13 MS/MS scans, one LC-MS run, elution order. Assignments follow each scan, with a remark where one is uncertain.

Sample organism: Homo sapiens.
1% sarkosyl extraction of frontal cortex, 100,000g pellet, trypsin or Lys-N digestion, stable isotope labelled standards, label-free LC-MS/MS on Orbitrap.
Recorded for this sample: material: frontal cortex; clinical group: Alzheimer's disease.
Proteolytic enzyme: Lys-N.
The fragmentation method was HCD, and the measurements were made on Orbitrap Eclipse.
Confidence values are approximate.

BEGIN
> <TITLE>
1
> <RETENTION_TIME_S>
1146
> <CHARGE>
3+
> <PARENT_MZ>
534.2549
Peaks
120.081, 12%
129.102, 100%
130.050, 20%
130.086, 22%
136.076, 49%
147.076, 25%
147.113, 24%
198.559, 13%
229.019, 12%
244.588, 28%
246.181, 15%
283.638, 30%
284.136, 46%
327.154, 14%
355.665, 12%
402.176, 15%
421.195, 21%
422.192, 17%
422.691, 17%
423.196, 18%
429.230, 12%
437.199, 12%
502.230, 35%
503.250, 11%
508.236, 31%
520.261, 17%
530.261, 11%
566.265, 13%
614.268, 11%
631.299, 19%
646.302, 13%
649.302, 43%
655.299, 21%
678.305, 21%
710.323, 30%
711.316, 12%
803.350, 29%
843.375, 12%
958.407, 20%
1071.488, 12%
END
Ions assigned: 129.10 is y1-18, 130.09 is y1-17, 136.08 is immonium Y, 147.11 is y1, 246.18 is y2, 402.18 is int(YHT), 422.19 is y7^2, 422.69 is y7^2 M+1, 423.20 is int(IN[Deamidated]GH), 429.23 is b3, 631.30 is y5-18, 646.30 is y11-18^2, 649.30 is y5, 655.30 is y11^2, 678.31 is b11^2, 843.38 is y7, 958.41 is y8, 1071.49 is y9
Candidates:
* KYHTIN[Deamidated]GHNC[Carbamidomethyl]EVK (almost certain)
Theoretical neutral mass: 1599.7464 Da; Precursor error: -2.2 ppm; Matched intensity: 50%

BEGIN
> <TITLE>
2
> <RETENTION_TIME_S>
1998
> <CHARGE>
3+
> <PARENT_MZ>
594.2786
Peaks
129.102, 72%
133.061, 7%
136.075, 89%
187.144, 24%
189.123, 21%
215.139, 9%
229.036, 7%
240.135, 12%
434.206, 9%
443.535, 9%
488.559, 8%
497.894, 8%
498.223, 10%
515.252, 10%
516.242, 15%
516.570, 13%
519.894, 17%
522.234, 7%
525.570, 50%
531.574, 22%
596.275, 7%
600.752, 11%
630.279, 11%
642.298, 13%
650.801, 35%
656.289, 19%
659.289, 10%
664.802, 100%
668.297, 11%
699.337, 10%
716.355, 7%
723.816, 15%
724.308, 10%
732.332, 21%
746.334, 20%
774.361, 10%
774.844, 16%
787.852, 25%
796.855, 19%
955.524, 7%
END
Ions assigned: 136.08 is immonium Y, 187.14 is int(TI-28), 189.12 is y2, 215.14 is int(TI), 240.14 is b2-18, 498.22 is b5-17, 515.25 is b5, 596.28 is b11^2, 630.28 is b6, 656.29 is b12-17^2, 664.80 is b12^2, 746.33 is b13^2, 787.85 is b14-18^2, 796.86 is b14^2
Candidates:
* KEDAAN[Deamidated]NYARGHYTIG (more likely than not)
* KEDAANN[Deamidated]YARGHYTIG (less likely)
Same sequence; the site is what is uncertain.

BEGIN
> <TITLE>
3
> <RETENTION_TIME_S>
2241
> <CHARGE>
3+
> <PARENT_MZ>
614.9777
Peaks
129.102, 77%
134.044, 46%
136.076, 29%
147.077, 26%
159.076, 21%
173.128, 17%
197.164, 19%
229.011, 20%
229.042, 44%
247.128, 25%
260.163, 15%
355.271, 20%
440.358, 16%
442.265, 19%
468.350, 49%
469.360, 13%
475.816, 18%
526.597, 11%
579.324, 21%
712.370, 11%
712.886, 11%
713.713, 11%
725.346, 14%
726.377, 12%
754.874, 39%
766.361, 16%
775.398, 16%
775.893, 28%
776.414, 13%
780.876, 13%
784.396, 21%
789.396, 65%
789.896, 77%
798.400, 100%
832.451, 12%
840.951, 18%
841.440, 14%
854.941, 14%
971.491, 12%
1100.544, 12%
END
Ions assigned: 134.04 is y1, 136.08 is immonium Y, 247.13 is y2, 442.27 is b4, 579.32 is b5, 726.38 is b12^2, 789.40 is b14-18^2, 789.90 is b14-18^2 M+1, 798.40 is b14^2, 854.94 is b15^2, 971.49 is y9
Candidates:
* KVVDHYENPRNVGSLD as its M+1 isotope (almost certain)
Theoretical neutral mass: 1840.9068 Da; Matched intensity: 40%

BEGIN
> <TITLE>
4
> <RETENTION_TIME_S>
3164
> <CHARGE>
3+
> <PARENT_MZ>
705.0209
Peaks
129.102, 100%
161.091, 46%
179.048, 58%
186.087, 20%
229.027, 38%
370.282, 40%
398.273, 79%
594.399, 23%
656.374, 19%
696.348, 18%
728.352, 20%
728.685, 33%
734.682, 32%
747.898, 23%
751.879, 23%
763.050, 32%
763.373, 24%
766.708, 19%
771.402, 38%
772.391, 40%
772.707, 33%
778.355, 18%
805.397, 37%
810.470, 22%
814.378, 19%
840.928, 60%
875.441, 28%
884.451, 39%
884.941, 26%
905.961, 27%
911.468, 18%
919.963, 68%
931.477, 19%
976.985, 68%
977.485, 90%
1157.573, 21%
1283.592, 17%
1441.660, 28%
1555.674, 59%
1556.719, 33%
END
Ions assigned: 161.09 is y2, 370.28 is a4, 398.27 is b4, 594.40 is b6, 747.90 is b14^2, 810.47 is b8, 840.93 is b16^2, 875.44 is b17-18^2, 884.45 is b17^2, 919.96 is b18^2, 976.99 is b19^2, 977.49 is b19^2 M+1
Candidates:
* KVGIPVTDEN[Deamidated]GNRLGESANAA (more likely than not)
* KVGIPVTDENGN[Deamidated]RLGESANAA (less likely)
Same sequence; the site is what is uncertain.

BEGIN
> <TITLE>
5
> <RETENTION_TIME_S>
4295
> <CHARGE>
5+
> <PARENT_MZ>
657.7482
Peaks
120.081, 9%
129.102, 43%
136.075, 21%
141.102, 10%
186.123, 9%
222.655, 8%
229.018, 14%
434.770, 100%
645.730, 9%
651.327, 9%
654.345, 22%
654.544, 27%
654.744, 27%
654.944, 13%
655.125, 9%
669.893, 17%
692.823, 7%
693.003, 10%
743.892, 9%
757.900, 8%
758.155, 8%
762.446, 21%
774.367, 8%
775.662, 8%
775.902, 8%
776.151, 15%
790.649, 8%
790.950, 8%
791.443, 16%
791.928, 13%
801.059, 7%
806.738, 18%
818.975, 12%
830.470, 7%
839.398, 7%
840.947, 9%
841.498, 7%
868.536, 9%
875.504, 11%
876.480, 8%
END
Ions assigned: 136.08 is immonium Y, 222.66 is y3^2, 434.77 is y7^2, 654.35 is parent-17^5, 654.54 is parent-17^5 M+1, 654.74 is parent-17^5 M+2, 654.94 is parent-17^5 M+3, 669.89 is y11^2, 692.82 is b12^2, 762.45 is y13^2, 774.37 is b13^2, 818.98 is y14^2, 868.54 is y7
Candidates:
* KEDAANNYARGH[Carbamidomethyl]YTIGKEIIDPVLDRIR (less likely)
* KED[Carbamidomethyl]AANNYARGHYTIGKEIIDPVLDRIR (less likely)
* KE[Carbamidomethyl]DAANNYARGHYTIGKEIIDPVLDRIR (less likely)
Same sequence; the site is what is uncertain.

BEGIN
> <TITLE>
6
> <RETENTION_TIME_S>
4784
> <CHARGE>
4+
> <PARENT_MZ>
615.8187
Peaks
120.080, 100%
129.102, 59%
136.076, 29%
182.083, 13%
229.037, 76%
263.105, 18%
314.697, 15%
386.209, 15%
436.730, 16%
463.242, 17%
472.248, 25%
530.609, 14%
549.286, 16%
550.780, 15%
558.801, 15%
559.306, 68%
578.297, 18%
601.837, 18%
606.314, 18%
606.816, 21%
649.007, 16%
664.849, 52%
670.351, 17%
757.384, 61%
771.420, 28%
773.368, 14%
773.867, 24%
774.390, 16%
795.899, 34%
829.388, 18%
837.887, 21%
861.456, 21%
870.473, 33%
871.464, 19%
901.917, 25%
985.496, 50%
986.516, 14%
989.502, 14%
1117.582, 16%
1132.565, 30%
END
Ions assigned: 120.08 is immonium F, 263.11 is int(FD), 386.21 is b8^2, 436.73 is b9^2, 463.24 is b10-18^2, 472.25 is b10^2, 549.29 is b12-18^2, 578.30 is b13-17^2, 606.31 is b14-18^2, 606.82 is b14-18^2 M+1, 664.85 is b15^2, 670.35 is y6, 757.38 is y7, 771.42 is b8, 795.90 is b17^2, 870.47 is y8, 985.50 is y9, 1132.57 is y10
Candidates:
* KRGTGGVDTAATGGVFDISN[Ammonia-loss]LDRLG (less likely)

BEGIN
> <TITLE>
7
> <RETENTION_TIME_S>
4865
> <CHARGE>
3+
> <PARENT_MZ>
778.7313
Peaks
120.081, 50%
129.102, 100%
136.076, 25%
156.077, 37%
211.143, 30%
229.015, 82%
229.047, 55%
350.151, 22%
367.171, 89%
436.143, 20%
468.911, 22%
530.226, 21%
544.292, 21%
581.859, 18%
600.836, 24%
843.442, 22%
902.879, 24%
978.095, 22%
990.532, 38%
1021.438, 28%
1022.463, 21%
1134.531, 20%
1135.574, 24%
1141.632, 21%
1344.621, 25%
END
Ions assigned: 120.08 is immonium F, 136.08 is immonium Y, 156.08 is y1, 211.14 is int(PL), 350.15 is y3-17, 367.17 is y3, 530.23 is y4, 544.29 is b9^2, 600.84 is b10^2, 843.44 is b7, 990.53 is b8, 1021.44 is y8, 1134.53 is y9
Candidates:
* KK[Carbamidomethyl]LGTEEFPLIDQTFYPNH (less likely)
* KKLGTEE[Carbamidomethyl]FPLIDQTFYPNH (less likely)
* KKLGTE[Carbamidomethyl]EFPLIDQTFYPNH (less likely)
* [Carbamidomethyl]-KKLGTEEFPLIDQTFYPNH (less likely)
Same sequence; the site is what is uncertain.

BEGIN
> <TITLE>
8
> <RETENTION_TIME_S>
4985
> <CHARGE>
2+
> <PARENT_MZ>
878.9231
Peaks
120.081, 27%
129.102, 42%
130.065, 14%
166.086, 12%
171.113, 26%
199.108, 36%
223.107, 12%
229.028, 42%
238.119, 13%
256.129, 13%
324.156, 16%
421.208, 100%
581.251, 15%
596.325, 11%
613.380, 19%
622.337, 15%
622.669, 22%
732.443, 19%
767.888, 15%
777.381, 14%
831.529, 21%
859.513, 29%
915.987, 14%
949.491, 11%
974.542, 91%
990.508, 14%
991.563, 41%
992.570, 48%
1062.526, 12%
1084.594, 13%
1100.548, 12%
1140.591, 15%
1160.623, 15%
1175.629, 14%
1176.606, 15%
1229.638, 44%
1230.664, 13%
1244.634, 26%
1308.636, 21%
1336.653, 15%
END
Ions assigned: 120.08 is immonium F, 166.09 is y1, 223.11 is y2, 238.12 is int(PTG-18), 256.13 is int(PTG), 324.16 is y3, 421.21 is y4, 613.38 is b5, 767.89 is b12^2, 859.51 is b7, 974.54 is b8, 1176.61 is b9, 1336.65 is b10
Candidates:
* KRSIQFVDW[Oxidation]C[Carbamidomethyl]PTGF (highly likely)
Theoretical neutral mass: 1755.8403 Da; Precursor error: -4.9 ppm; Matched intensity: 39%

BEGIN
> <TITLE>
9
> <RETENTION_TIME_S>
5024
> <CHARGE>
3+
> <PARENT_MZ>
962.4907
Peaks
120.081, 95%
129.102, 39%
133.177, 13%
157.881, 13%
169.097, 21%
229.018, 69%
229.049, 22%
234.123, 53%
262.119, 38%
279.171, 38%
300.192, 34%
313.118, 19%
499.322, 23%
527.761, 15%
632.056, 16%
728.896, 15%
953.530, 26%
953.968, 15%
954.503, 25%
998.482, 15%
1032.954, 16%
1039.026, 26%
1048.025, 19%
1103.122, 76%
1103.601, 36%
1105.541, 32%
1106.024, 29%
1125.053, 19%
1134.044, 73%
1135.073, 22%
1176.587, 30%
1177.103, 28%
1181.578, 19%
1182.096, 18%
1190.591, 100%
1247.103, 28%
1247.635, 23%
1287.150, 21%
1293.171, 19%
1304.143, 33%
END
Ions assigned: 120.08 is immonium F, 129.10 is b2^2, 234.12 is int(NF-28), 262.12 is int(NF), 279.17 is y2, 499.32 is b4, 953.53 is b8, 953.97 is b18^2, 1039.03 is b20-18^2, 1048.03 is b20^2, 1105.54 is b21^2, 1125.05 is b22-18^2, 1134.04 is b22^2, 1181.58 is b23-18^2, 1190.59 is b23^2, 1247.10 is b24^2, 1304.14 is b25^2
Candidates:
* KKIEPELDGSAQVTSHDASTN[Deamidated]GLINFI (more likely than not)

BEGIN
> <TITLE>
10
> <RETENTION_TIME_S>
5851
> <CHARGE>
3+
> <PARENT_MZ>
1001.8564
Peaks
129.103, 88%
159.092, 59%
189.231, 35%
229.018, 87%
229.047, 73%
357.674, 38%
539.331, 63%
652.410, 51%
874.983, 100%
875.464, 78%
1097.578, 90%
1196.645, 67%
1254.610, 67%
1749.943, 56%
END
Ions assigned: 159.09 is immonium W, 539.33 is y5, 652.41 is y6, 874.98 is y16^2, 1097.58 is y10, 1196.65 is y11, 1254.61 is b10
Candidates:
* KNSSYFVEWIPNNVKVAVC[Carbamidomethyl]DIPPRGL as its M+1 isotope (about even)
* KNSSYFVEWIPNN[Deamidated]VKVAVC[Carbamidomethyl]DIPPRGL (less likely)
* KNSSYFVEWIPN[Deamidated]NVKVAVC[Carbamidomethyl]DIPPRGL (less likely)
The extra dalton could be deamidation or an isotope peak.

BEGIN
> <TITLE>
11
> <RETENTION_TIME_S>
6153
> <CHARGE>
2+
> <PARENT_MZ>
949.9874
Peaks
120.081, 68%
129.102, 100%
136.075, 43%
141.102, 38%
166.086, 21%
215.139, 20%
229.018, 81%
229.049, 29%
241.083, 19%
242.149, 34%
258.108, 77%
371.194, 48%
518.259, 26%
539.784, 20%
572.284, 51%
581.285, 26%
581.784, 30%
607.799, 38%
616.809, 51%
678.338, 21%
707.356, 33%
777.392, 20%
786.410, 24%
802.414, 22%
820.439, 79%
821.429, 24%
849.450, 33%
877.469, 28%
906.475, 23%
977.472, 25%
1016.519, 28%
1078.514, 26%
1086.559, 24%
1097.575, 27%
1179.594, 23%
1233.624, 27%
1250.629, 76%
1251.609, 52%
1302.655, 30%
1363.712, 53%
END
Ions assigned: 120.08 is immonium F, 166.09 is y1, 371.19 is int(IQE), 518.26 is y4-18, 581.29 is b11-18^2, 581.78 is b11-17^2, 616.81 is b12-18^2, 707.36 is b6, 802.41 is b7-18, 820.44 is b7, 821.43 is y7, 877.47 is b8, 1078.51 is b10, 1179.59 is b11, 1250.63 is b12, 1363.71 is b13
Candidates:
* KM[Carbamidomethyl]AATFIGNSTAIQELF (about even)
* [Carbamidomethyl]-KMAATFIGNSTAIQELF (less likely)
Same sequence; the site is what is uncertain.

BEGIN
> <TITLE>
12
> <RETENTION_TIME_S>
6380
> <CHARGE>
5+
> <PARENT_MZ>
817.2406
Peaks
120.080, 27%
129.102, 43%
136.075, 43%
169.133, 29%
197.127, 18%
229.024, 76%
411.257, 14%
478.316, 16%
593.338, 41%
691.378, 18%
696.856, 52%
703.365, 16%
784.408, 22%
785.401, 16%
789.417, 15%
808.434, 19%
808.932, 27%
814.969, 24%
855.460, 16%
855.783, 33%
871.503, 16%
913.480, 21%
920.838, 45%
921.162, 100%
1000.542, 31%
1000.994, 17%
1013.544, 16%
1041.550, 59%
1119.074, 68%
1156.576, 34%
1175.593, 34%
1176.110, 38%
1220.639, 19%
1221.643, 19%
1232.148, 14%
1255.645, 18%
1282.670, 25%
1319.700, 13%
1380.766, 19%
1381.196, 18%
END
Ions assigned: 120.08 is immonium F, 136.08 is immonium Y, 169.13 is int(VP-28), 197.13 is int(VP), 411.26 is int(PVTL), 703.37 is y6, 808.93 is b15^2, 855.46 is y23^3, 871.50 is b8, 920.84 is y25^3, 1000.54 is b9, 1041.55 is y9-18, 1119.07 is y20^2, 1175.59 is y21^2, 1220.64 is b11, 1221.64 is b11 M+1, 1232.15 is y22^2, 1255.65 is y35^3, 1282.67 is y23^2, 1319.70 is b12, 1380.77 is y25^2
Candidates:
* KWTAISALEYGVPVTLIGEAVFARC[Carbamidomethyl]LSSLKDERIQAS as its M+3 isotope (highly likely)
Theoretical neutral mass: 4078.1561 Da; Matched intensity: 48%

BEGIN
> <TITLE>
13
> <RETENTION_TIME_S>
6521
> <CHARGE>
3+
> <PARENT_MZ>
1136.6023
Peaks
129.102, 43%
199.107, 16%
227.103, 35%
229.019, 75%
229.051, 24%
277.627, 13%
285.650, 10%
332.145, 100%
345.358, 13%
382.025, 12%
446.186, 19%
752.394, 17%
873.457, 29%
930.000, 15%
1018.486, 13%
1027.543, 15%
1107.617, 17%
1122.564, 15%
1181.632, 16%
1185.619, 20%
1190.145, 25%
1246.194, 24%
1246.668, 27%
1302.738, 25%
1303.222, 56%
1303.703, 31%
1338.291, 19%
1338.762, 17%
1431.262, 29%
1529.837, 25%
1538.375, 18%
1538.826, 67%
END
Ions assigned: 332.15 is y3, 446.19 is y4, 752.39 is b13^2, 873.46 is b15^2, 930.00 is b16^2
Candidates:
* KVESELRSIC[Carbamidomethyl]TTVLELLDKYLIANATNPES as its M+1 isotope (about even)
* KVESELRSIC[Carbamidomethyl]TTVLELLDKYLIAN[Deamidated]ATNPES (less likely)
The extra dalton could be deamidation or an isotope peak.